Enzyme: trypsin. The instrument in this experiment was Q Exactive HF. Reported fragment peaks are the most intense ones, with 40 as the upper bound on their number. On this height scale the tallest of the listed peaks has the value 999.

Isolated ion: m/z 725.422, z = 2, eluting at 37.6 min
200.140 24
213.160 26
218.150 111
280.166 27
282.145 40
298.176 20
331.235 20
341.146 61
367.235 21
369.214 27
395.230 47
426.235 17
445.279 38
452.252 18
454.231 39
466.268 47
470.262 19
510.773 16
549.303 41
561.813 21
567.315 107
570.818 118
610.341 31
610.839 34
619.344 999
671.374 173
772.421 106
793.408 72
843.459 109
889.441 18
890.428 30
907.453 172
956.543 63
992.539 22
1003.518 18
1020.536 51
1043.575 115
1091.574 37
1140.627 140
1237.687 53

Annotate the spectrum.
218.150  y2 +AK
331.235  y3 +I
445.279  y4 +N
671.374  y6 +PE
772.421  y7 +T
843.459  y8 +A
956.543  y9 +L
1043.575  y10 +S
1140.627  y11 +P
570.818  y11++
1237.687  y12 +P
619.344  y12++
213.160  b2 +LV
200.140  y2-H2O
470.262  y9-NH3++
561.813  y11-H2O++
610.341  y12-H2O++
280.166  int PSL-H2O
282.145  int PPS
298.176  int PSL
341.146  int PEN
369.214  int PSLA
395.230  int PPSL
454.231  int PENI
466.268  int PPSLA
567.315  int PPSLAT
610.839  y12-H2O++ iso1

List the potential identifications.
{"LVPPSLATPENIAK": 0.99}

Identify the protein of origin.
Inter-alpha-trypsin inhibitor heavy chain H4-like isoform X1 (LOC113522488, A0A6J3CFW0), residues 413 to 426.

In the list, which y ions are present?
y2, y3, y4, y6, y7, y8, y9, y10, y11 and y12.

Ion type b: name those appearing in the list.
b2.

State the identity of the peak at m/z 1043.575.
The ion at m/z 1043.575 is y10, corresponding to the last 10 residues (SLATPENIAK), charge 1+.